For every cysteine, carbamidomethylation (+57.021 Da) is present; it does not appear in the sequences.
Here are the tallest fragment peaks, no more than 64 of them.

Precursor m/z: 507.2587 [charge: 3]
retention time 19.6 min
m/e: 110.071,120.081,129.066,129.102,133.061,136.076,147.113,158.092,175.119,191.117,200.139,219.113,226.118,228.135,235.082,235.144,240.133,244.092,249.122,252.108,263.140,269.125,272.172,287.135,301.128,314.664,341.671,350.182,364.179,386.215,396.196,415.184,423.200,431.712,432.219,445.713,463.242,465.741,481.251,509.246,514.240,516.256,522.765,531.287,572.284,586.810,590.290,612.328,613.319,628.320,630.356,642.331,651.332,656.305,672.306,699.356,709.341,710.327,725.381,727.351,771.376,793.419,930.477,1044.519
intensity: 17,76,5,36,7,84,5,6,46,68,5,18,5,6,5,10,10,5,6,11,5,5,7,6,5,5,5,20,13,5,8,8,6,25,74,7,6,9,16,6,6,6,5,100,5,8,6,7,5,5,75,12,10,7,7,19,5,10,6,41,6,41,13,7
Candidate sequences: {"AFEKNHYVVGAER": "very high"}
Formula: C68H102N20O20
Precursor mass error: -2.4 ppm
Matched intensity: 77%
Cleavages seen: 9 of 12
Observed mass: 1518.754 Da
Order taken from the database: A1-F2, G10-E12
Explained peaks: 175.119 = y1; 432.219 = y4; 531.287 = y5; 630.356 = y6; 793.419 = y7; 930.477 = y8; 465.741 = y8 2+; 1044.519 = y9; 522.765 = y9 2+; 586.810 = y10 2+; 651.332 = y11 2+; 219.113 = b2; 590.290 = b5; 727.351 = b6; 364.179 = b6 2+; 445.713 = b7 2+; 158.092 = y1-NH3; 287.135 = y2-NH3; 642.331 = y11-H2O 2+; 572.284 = b5-H2O; 709.341 = b6-H2O; 710.327 = b6-NH3; 191.117 = a2; 699.356 = a6; 129.066 = int GA; 228.135 = int VGA; 235.144 = int YV-CO; 252.108 = int NH; 263.140 = int YV; 301.128 = int HY; 509.246 = int EKNH; 514.240 = int NHYV; 110.071 = H immonium; 120.081 = F immonium; 136.076 = Y immonium

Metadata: Fragmentation | HCD. The peptides are synthetic standards.